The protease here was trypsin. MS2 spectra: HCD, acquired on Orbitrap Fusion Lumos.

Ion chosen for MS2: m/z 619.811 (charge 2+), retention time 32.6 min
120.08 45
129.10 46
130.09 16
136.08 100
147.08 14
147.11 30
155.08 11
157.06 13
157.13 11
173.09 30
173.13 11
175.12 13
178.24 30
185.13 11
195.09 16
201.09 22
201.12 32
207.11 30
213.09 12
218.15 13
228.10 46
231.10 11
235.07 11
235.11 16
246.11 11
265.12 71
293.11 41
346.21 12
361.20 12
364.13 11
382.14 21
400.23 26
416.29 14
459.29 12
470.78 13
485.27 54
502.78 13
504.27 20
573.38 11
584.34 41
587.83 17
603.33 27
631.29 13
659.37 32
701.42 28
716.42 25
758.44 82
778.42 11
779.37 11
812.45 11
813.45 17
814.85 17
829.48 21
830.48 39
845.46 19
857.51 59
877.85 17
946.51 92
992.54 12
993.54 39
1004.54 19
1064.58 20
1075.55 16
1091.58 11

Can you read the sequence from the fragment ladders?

Neutral mass 1237.607 Da (precursor m/z 619.811, 2+).

Reading the y ions from the C-terminus, with water plus a proton (19.018) as the start:
y1 147.11: +128.09 = K
y 504.27: +357.16 = residues not identified by this step
y 603.33: +99.06 = V
y 716.42: +113.09 = L/I
y 845.46: +129.04 = E
y 946.51: +101.05 = T
y 1075.55: +129.04 = E
Step from the final y ion to the whole peptide (MH+): 163.06 = Y

Partial sequence: YETELV{357.16}K. Read L as L or I.

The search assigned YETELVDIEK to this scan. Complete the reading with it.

357.16 = DIE (calculated 357.154)
Calculated mass 1237.608 Da; observed 1237.607 Da.

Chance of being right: 0.99
Peak annotations:
| m/z | ion |
|---|---|
| 129.10 | y1-H2O |
| 130.09 | y1-NH3 |
| 136.08 | Imm-Y |
| 147.11 | y1 |
| 265.12 | a2 |
| 293.11 | b2 |
| 504.27 | y4 |
| 603.33 | y5 |
| 716.42 | y6 |
| 845.46 | y7 |
| 946.51 | y8 |
| 1075.55 | y9 |